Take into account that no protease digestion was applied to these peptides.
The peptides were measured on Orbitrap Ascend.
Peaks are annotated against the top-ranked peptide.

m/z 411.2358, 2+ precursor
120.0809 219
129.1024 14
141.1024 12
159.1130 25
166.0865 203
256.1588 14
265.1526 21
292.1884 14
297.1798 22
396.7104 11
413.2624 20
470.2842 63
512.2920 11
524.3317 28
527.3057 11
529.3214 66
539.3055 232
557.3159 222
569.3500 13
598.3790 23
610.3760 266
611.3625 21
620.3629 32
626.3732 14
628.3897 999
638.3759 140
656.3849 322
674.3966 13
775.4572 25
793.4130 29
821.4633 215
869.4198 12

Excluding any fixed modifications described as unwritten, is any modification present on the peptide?
Nope.

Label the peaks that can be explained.
120.0809: immonium F; 166.0865: y1+; 265.1526: y2+; 413.2624: b4+; 470.2842: b5+; 529.3214: a6+; 539.3055: b6-H2O+; 557.3159: b6+; 628.3897: a7+; 638.3759: b7-H2O+; 656.3849: b7+; 821.4633: precursor+

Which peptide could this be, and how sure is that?
RKGAGSVF
Estimated confidence: very high

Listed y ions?
y1 and y2.

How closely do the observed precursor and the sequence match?
With a calculated m/z of 411.2350, the error comes to +1.8 ppm.